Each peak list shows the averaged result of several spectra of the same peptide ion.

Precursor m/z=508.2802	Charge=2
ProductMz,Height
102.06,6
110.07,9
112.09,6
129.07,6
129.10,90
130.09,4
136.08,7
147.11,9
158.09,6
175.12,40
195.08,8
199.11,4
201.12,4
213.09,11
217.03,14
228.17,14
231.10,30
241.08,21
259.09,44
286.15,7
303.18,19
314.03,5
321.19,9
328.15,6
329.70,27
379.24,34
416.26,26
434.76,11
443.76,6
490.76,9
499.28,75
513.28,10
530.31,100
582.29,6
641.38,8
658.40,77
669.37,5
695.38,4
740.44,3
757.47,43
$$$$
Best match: EEVKNIQR
Match probability: 99%
Modified residues: none | Formula: C42H74N14O15 | Calculated mass: 1014.5458 Da | Matched intensity: 77% | Protein match: Aspartate ammonia-lyase (aspA, P0AC38) | Organism: Escherichia coli | Order taken from the database: none
Explained peaks: 530.31 = y4+; 658.40 = y5+; 499.28 = precursor-H2O++; 259.09 = b2+; 757.47 = y6+; 175.12 = y1+; 379.24 = y6++; 231.10 = a2+; 329.70 = y5++; 416.26 = y3+; 241.08 = b2-H2O+; 303.18 = y2+; 228.17 = internal VK; 434.76 = y7-H2O++; 513.28 = y4-NH3+; 321.19 = y5-NH3++; 641.38 = y5-NH3+; 286.15 = y2-NH3+; 102.06 = a1+; 158.09 = y1-NH3+; 112.09 = immonium R-NH3; 443.76 = y7++; 582.29 = b5-H2O+; 695.38 = b6-H2O+; 740.44 = y6-NH3+

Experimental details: The sample was prepared from Escherichia coli. Precursors were fragmented using HCD.